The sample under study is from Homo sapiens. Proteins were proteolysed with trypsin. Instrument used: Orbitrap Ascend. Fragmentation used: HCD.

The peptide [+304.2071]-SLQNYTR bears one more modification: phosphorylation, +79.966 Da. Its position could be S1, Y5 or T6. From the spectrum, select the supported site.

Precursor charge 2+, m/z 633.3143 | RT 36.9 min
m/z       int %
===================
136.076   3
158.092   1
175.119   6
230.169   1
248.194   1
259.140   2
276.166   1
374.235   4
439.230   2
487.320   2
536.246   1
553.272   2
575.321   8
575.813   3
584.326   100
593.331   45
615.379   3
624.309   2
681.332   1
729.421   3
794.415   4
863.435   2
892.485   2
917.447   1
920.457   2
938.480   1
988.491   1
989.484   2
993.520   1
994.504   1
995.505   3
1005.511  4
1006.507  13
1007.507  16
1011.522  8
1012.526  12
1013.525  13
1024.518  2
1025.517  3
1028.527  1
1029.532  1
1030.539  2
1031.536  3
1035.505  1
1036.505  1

The modification lies on S1, hence [+304.2071]-S[+79.9663]LQNYTR. On the basis of y3 at 439.230, y4 at 553.272 and y6 at 794.415, the site that fits is S1, not Y5. On the basis of y3 at 439.230, y4 at 553.272 and y6 at 794.415, the site that fits is S1, not T6.

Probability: 99%
Interpreted peaks:
precursor-H3PO4++: 584.326
y1: 175.119
y6: 794.415
imm Y: 136.076
b4-H3PO4: 729.421
b3-H3PO4: 615.379
precursor-H2O++: 624.309
b2-H3PO4: 487.320
y2-NH3: 259.140
y4: 553.272
b5-H3PO4: 892.485
y3: 439.230
y5: 681.332
y1-NH3: 158.092
y2: 276.166
y4-NH3: 536.246